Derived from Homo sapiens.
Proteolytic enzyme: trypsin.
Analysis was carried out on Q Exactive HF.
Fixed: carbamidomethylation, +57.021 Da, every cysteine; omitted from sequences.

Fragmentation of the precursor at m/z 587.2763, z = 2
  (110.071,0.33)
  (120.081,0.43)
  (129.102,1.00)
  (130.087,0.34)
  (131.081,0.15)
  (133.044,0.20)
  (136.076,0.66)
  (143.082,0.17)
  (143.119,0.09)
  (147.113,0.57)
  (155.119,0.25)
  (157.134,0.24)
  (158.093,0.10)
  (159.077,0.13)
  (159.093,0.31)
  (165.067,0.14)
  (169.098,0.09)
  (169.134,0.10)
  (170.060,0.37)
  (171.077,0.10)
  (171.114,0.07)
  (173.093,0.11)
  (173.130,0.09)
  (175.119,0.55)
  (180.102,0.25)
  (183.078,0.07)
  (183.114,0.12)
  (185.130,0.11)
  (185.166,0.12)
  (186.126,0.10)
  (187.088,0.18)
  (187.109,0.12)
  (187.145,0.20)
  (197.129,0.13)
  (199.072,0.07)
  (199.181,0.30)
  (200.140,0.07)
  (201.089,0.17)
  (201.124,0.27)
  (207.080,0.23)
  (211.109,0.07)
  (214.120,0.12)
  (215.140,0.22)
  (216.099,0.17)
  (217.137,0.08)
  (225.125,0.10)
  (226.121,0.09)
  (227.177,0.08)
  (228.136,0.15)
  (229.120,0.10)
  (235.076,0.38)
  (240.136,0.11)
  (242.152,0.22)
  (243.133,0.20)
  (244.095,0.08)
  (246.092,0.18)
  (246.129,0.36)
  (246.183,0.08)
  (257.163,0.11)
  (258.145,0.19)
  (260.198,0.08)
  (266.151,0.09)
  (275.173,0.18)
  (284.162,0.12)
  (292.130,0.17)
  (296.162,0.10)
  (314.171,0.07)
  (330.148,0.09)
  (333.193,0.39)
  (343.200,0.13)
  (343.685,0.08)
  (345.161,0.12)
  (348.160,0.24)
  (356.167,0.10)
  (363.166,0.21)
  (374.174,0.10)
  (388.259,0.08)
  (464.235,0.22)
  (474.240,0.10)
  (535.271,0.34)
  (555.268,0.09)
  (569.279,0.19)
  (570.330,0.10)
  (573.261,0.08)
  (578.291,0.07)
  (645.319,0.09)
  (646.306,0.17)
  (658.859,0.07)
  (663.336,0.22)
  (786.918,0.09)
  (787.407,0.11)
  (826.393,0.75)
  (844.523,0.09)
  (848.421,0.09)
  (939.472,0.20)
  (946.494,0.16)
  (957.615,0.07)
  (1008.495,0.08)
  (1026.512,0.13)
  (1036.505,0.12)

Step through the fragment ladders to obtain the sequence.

The precursor's neutral mass is 1172.538 Da, given m/z 587.2763 and charge 2+.

y ions in order from the C-terminus, measured from water plus a proton (19.018):
y1 147.113: +128.095 = K
y2 333.193: +186.080 = W
y3 464.235: +131.042 = M
y4 535.271: +71.036 = A
y5 663.336: +128.065 = Q
y6 826.393: +163.057 = Y
y7 939.472: +113.079 = L/I
y8 1026.512: +87.040 = S
Final y -> MH+: 147.03 = M(+15.99)

b series from the N-terminal end, starting value H+ (1.007):
b2 235.076: +234.069 = a gap that may be M(+15.99) + S (this step gives no order)
b3 348.160: +113.084 = L/I

The spectrum is assigned to M[Oxidation]SIYQAMWK, calculated mass 1172.536 Da. Caveat: nothing in these steps tells L from I.

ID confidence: secure
Assignments: 129.102 [y1-H2O]; 826.393 [y6]; 136.076 [imm Y]; 147.113 [y1]; 333.193 [y2]; 235.076 [b2]; 130.087 [y1-NH3]; 535.271 [y4]; 159.093 [imm W]; 348.160 [b3]; 207.080 [a2]; 464.235 [y3]; 663.336 [y5]; 363.166 [int YQA]; 939.472 [y7]; 646.306 [y5-NH3]; 1026.512 [y8]; 284.162 [b3-CH4SO]; 171.077 [b2-CH4SO]; 330.148 [b3-H2O]; 1008.495 [y8-H2O]